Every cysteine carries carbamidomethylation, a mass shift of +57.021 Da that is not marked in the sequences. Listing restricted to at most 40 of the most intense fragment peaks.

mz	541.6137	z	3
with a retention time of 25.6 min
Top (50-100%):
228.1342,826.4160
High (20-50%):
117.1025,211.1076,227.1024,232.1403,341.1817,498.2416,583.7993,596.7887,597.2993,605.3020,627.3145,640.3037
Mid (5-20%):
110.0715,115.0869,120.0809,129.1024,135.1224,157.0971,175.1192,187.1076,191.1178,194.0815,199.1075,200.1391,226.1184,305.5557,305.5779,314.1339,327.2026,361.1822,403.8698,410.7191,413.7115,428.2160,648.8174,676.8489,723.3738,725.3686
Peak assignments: [(175.12, "y1 +R"), (232.14, "y2 +G"), (361.18, "y3 +E"), (498.24, "y4 +H"), (725.37, "y6 +QV"), (826.42, "y7 +T"), (413.71, "y7²⁺"), (605.30, "y10²⁺ +PER(+0.98)"), (648.82, "y11²⁺ +S"), (228.13, "b2 +VQ"), (327.20, "b3 +V"), (596.79, "y10-NH3²⁺"), (640.30, "y11-NH3²⁺"), (211.11, "b2-NH3"), (200.14, "a2"), (187.11, "internal VS"), (199.11, "internal PE-CO"), (227.10, "internal PE"), (314.13, "internal SPE"), (110.07, "H immonium"), (597.30, "y10-NH3²⁺+i")]
Leading candidate: VQVSPER(+0.98)TQVHEGR, probability 0.99
Modified residues: citrullination on R7; Elemental formula: C67H111N23O24; Theoretical neutral mass: 1621.8172 Da; Backbone bonds with an ion: 9 of 13; Source protein: Basement membrane-specific heparan sulfate proteoglycan core protein (Hspg2, Q05793); Location: 1957-1970

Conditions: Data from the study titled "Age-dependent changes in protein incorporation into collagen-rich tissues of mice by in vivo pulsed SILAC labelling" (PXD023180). The sample analysed here came from Mus musculus. Experimental condition: treatment: pulsed SILAC heavy lysine diet. The enzyme used for digestion was trypsin. Fragmentation was done with HCD.